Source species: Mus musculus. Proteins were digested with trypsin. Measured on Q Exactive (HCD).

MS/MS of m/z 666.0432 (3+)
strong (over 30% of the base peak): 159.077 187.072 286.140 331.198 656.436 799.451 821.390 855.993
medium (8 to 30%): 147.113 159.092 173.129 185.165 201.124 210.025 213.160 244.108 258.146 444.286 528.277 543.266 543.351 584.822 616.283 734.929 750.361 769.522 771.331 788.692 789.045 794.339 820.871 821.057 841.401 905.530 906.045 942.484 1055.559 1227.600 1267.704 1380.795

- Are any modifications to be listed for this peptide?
  Affirmative: deamidation on Q5.

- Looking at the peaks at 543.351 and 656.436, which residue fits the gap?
  gap=113.085; residue=leucine or isoleucine (L/I); residue mass=113.084

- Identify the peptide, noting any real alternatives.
  DAVIQ[+0.9840]NTRDAAAILVLPSK
Match confidence: 98%

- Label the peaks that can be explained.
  {"331.198": "y3", "855.993": "y16^2+", "187.072": "b2", "799.451": "y15^2+", "286.140": "b3", "159.077": "a2", "656.436": "y6", "1227.600": "b12", "543.351": "y5", "444.286": "y4", "905.530": "y17^2+", "734.929": "y14^2+", "185.165": "VI-28 internal", "769.522": "y7", "147.113": "y1", "543.266": "b10^2+", "258.146": "a3", "213.160": "VI internal"}

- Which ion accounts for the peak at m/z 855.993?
  At m/z 855.993: y16^2+, corresponding to the last 16 residues (IQNTRDAAAILVLPSK), charge 2+.

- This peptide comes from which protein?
  Long-chain fatty acid transport protein 5 (Slc27a5, Q4LDG0), residues 164 to 182.

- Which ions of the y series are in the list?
  y1, y3, y4, y5, y6, y7, y14, y15, y16 and y17.